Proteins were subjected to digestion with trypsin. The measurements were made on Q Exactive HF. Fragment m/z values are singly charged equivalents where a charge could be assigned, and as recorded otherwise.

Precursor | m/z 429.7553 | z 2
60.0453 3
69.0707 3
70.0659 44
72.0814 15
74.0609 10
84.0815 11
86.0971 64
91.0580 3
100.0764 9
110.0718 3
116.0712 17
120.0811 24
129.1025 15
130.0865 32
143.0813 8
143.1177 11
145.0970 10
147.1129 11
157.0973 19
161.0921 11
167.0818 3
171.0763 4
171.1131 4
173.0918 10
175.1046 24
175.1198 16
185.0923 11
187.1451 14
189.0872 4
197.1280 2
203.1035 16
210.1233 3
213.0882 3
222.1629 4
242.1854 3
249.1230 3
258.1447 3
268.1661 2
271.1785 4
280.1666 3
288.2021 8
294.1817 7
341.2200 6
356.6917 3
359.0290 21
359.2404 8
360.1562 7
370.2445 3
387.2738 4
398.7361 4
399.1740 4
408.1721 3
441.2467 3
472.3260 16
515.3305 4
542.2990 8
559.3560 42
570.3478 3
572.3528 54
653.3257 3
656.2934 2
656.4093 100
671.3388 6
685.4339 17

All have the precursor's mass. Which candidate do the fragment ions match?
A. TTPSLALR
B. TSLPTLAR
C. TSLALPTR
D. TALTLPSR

The peptide is TTPSLALR (A).

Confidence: high
Ion assignments:
656.41	y6
86.10	Imm-L/I
70.07	Imm-P
559.36	y5
175.10	a2
472.33	y4
203.10	b2
175.12	y1
185.09	b2-H2O
74.06	a1
288.20	y2
359.24	y3
271.18	y2-NH3
60.05	Imm-S